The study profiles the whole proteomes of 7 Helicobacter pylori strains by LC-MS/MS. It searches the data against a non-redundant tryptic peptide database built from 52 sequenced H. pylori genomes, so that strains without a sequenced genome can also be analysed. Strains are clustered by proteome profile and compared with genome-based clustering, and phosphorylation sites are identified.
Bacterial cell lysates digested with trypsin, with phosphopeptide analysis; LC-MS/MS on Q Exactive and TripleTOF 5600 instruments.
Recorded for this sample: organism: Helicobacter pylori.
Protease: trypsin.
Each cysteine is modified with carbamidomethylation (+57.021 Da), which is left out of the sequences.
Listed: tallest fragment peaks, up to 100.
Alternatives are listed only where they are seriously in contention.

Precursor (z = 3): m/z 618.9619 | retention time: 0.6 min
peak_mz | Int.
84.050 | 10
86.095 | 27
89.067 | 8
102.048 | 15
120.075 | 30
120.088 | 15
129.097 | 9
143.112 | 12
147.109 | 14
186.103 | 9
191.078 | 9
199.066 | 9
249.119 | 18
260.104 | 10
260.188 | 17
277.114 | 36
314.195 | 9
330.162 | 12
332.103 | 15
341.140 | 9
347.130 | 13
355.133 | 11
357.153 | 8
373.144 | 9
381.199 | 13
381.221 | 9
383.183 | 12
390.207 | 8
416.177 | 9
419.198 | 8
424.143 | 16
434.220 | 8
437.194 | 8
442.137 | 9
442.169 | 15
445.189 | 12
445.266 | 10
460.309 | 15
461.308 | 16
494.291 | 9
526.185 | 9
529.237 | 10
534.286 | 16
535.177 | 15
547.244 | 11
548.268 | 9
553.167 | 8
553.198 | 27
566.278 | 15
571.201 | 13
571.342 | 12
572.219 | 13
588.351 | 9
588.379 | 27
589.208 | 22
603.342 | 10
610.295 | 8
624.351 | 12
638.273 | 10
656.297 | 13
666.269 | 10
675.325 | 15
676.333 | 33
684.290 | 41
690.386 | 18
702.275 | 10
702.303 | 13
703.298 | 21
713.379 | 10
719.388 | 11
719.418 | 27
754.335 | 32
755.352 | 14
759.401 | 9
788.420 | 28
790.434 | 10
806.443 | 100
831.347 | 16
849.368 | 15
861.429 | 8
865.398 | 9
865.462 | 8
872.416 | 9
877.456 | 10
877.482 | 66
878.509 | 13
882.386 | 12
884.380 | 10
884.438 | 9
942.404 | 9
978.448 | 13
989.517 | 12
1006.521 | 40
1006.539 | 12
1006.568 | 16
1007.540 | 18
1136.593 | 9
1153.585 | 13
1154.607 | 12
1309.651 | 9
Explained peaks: 460.309 is y4, 588.379 is y5 +Q, 719.418 is y6 +M, 806.443 is y7 +S, 877.482 is y8 +A, 1006.521 is y9 +E, 1153.585 is y10 +F, 589.208 is b6, 702.303 is b7 +I, 849.368 is b8 +F, 571.342 is y5-17, 788.420 is y7-18, 989.517 is y9-17, 571.201 is b6-18, 684.290 is b7-18, 831.347 is b8-18, 86.095 is immonium L/I
Possible peptides: {"EGAN[Deamidated]SEIFEASMQSLLK": 0.90}
Modified residues: deamidation on N4
Formula: C79H127N19O30S
Precursor error: -4.2 ppm
Intensity explained: 32%
Bonds covered: 8 of 16
Observed mass: 1853.864 Da